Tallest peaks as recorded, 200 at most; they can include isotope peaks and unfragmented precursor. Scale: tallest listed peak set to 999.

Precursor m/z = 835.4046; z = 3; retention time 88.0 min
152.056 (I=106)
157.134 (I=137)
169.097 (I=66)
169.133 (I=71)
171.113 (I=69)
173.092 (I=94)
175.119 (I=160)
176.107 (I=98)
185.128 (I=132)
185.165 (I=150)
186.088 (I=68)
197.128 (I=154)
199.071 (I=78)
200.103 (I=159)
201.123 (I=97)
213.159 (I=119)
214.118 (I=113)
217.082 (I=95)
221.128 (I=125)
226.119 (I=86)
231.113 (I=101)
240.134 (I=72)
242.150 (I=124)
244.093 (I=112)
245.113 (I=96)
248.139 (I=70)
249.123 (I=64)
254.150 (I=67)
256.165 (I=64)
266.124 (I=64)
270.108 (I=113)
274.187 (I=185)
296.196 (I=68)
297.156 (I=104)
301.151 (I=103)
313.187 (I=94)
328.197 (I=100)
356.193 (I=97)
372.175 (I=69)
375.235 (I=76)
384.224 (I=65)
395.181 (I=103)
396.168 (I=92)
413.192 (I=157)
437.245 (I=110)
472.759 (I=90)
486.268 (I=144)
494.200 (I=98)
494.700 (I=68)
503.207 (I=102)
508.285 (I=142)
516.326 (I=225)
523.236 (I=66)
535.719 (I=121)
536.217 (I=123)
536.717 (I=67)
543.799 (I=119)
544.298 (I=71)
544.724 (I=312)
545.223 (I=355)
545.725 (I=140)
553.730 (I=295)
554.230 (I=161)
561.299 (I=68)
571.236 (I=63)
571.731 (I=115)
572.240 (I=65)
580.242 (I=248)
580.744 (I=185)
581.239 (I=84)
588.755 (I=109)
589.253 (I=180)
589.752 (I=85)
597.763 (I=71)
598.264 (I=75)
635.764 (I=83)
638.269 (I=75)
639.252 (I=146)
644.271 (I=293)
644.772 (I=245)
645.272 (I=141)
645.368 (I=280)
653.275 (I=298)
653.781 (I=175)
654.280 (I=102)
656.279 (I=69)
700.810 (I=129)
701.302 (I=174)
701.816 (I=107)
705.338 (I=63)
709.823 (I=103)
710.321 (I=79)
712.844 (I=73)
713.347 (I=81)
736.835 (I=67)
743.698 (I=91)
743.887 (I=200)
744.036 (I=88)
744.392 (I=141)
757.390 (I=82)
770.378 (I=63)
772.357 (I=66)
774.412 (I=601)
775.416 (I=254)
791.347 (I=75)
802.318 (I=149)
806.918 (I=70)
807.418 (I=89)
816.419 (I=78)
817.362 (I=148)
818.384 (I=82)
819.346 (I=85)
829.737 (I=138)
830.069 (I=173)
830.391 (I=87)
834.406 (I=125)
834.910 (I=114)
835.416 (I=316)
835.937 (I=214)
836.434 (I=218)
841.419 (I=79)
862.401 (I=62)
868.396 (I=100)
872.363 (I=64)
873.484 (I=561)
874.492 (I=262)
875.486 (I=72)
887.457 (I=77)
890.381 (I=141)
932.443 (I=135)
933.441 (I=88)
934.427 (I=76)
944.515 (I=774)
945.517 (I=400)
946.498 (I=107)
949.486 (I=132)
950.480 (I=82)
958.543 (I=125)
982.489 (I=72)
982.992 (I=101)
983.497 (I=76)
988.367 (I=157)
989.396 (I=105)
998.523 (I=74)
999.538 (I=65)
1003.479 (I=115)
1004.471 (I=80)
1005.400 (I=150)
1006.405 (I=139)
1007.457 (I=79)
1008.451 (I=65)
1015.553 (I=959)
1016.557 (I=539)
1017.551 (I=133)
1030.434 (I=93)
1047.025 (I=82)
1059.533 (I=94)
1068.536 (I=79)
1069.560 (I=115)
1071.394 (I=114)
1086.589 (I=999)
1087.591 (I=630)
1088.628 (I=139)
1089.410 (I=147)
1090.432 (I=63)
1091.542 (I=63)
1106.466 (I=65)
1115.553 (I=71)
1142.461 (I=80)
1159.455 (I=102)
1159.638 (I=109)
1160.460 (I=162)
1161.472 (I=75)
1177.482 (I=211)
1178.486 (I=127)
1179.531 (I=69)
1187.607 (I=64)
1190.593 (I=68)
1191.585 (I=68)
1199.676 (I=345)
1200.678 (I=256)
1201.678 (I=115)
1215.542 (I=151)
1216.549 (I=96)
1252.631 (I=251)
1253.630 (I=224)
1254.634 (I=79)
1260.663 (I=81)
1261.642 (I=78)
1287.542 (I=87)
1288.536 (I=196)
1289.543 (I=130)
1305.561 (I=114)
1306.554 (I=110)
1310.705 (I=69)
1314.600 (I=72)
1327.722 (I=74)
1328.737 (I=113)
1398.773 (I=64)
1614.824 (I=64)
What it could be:
* QFHQDYADTAQLAAAVEENRVK (prob. 0.90)
PTMs: none
Formula: C108H166N32O37
Matched intensity: 65%
Bond coverage: 17 of 21
Protein: Oligopeptide ABC transporter, periplasmic oligopeptide-binding protein (SPO0560, Q5LVY4)
Protein positions: 214-235
Taxon: Ruegeria pomeroyi
Stretches of unproven order: Q1-F2, N19-K22
Fragment assignments: internal-LA-CO = 157.13, internal-AV = 171.11, internal-TA = 173.09, internal-LA = 185.13, internal-DT-H2O = 199.07, internal-AQ = 200.10, internal-AAA = 214.12, internal-DT = 217.08, internal-QL = 242.15, internal-QD = 244.09, a2 = 248.14, internal-LAA = 256.17, internal-HQ = 266.12, internal-TAQ = 301.15, internal-AQL = 313.19, internal-AQLA = 384.22, b3-H2O = 395.18, b3-NH3 = 396.17, b3 = 413.19, y7²⁺ = 437.25, y8²⁺ = 472.76, b8-H2O²⁺ = 494.20, b8-H2O²⁺ isotope = 494.70, b8²⁺ = 503.21, y9²⁺ = 508.29, y4 = 516.33, b4-H2O = 523.24, y10²⁺ = 543.80, y10²⁺ isotope = 544.30, b9-H2O²⁺ = 544.72, b9-NH3²⁺ = 545.22, b9-NH3²⁺ isotope = 545.73, b9²⁺ = 553.73, b9²⁺ isotope = 554.23, b10-H2O²⁺ = 580.24, b10-H2O²⁺ isotope = 580.74, b10²⁺ = 589.25, b10²⁺ isotope = 589.75, b5-H2O = 638.27, b5-NH3 = 639.25, b11-H2O²⁺ = 644.27, b11-H2O²⁺ isotope = 644.77, b11-H2O²⁺ 2nd isotope = 645.27, y5 = 645.37, b11²⁺ = 653.28, b11²⁺ isotope = 653.78, b11²⁺ 2nd isotope = 654.28, b5 = 656.28, b12-H2O²⁺ = 700.81, b12-NH3²⁺ = 701.30, b12²⁺ = 709.82, b12²⁺ isotope = 710.32, b13-NH3²⁺ = 736.84, y20³⁺ = 743.70, y20³⁺ isotope = 744.04, y6-NH3 = 757.39, b14-NH3²⁺ = 772.36, y6 = 774.41, y6 isotope = 775.42, a6 = 791.35, b6-NH3 = 802.32, b6 = 819.35, precursor-NH3³⁺ = 829.74, precursor-NH3³⁺ isotope = 830.07, precursor³⁺ = 835.42, b7-H2O = 872.36, y7 = 873.48, y7 isotope = 874.49, b7 = 890.38, y8 = 944.52, y8 isotope = 945.52, y18²⁺ = 982.49, y18²⁺ isotope = 982.99, y18²⁺ 2nd isotope = 983.50, b8-NH3 = 988.37, y9-NH3 = 998.52, b8 = 1005.40, b8 isotope = 1006.41, y9 = 1015.55, y9 isotope = 1016.56, y10-NH3 = 1069.56, y10 = 1086.59, y10 isotope = 1087.59, b9-NH3 = 1089.41, b9 = 1106.47, b10-NH3 = 1160.46, b10-NH3 isotope = 1161.47, b10 = 1177.48, b10 isotope = 1178.49, y11 = 1199.68, y11 isotope = 1200.68, y11 2nd isotope = 1201.68, b11-H2O = 1287.54, b11-NH3 = 1288.54, b11-NH3 isotope = 1289.54, b11 = 1305.56, b11 isotope = 1306.55, y12-NH3 = 1310.71, y12 = 1327.72, y12 isotope = 1328.74, y13 = 1398.77, y15 = 1614.82
Further peaks fit a co-eluting peptide: FTDQFDAATFDDKAAANDADLSR [z=3] - y1 = 175.12, b2 = 249.12, y3 = 375.24, y5 = 561.30, y9 = 932.44, y10 = 1003.48

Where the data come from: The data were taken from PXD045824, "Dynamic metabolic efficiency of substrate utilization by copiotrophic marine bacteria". Species in the dataset: Alteromonas macleodii and Ruegeria pomeroyi DSS-3. Recorded for this sample: strain: DSS-3; material: cells; medium: glucose + acetate. The proteins were cleaved with trypsin. Which instrument? Orbitrap Fusion.